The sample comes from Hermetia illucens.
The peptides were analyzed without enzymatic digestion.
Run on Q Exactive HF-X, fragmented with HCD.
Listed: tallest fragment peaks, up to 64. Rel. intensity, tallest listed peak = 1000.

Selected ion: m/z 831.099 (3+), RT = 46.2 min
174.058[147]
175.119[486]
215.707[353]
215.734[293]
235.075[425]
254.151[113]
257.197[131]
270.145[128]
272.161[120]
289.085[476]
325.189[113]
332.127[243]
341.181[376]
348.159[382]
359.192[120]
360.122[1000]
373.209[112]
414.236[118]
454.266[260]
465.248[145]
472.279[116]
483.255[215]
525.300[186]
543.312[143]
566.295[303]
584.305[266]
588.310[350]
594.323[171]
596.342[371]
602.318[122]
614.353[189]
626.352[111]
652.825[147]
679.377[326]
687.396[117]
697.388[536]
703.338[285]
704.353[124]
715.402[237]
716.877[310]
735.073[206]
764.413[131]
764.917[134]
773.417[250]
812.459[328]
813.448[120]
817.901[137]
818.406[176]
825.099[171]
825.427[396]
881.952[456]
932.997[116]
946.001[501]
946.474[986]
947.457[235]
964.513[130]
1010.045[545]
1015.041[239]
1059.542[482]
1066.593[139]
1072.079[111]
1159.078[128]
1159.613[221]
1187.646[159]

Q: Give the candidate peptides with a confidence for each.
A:
  [Acetyl]-MDAIKKKMQGMKIDKDNALDR | almost certain, 99%

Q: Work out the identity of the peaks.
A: 174.06 -> b(1), 175.12 -> y(1), 257.20 -> KK internal, 289.09 -> b(2), 332.13 -> a(3), 360.12 -> b(3), 588.31 -> y(5), 594.32 -> y(10) 2+, 652.83 -> b(11) 2+, 703.34 -> y(6), 716.88 -> b(12) 2+, 735.07 -> y(19) 3+, 764.41 -> b(13)-H2O 2+, 764.92 -> b(13)-H2O 2+ isotope, 773.42 -> b(13) 2+, 817.90 -> y(14) 2+, 818.41 -> y(14) 2+ isotope, 825.10 -> precursor-H2O 3+, 825.43 -> precursor-NH3 3+, 881.95 -> y(15) 2+, 946.00 -> y(16) 2+, 1010.05 -> y(17) 2+, 1059.54 -> y(9), 1066.59 -> y(18) 2+, 1159.08 -> b(20) 2+, 1159.61 -> y(20) 2+, 1187.65 -> y(10)